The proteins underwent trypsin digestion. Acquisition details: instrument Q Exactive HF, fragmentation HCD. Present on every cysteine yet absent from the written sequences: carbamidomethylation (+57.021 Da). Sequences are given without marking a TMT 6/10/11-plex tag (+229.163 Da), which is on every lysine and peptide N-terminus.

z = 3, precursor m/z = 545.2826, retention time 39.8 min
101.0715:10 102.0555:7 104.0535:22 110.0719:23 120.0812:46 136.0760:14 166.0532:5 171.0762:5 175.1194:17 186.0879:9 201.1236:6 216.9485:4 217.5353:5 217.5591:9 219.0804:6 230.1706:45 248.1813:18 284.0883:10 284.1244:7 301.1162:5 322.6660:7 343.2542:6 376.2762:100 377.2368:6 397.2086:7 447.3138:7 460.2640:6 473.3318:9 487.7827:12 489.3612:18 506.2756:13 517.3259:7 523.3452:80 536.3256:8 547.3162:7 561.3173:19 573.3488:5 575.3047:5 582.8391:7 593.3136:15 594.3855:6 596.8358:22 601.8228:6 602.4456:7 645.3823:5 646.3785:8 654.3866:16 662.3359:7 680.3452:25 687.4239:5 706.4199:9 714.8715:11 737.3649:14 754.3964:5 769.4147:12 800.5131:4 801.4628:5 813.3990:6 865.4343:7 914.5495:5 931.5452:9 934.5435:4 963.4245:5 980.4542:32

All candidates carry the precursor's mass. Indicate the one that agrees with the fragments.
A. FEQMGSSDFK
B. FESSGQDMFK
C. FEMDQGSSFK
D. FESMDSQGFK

Result: B, FESSGQDMFK.

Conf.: 0.99
Fragment matches: 376.2762 (y1); 523.3452 (y2); 654.3866 (y3); 769.4147 (y4); 377.2368 (b1); 506.2756 (b2); 593.3136 (b3); 680.3452 (b4); 737.3649 (b5); 865.4343 (b6); 980.4542 (b7); 575.3047 (b3-H2O); 662.3359 (b4-H2O); 963.4245 (b7-NH3); 186.0879 (internal GQ); 301.1162 (internal GQD); 101.0715 (imm Q); 102.0555 (imm E); 104.0535 (imm M); 120.0812 (imm F); 230.1706 (tag ion)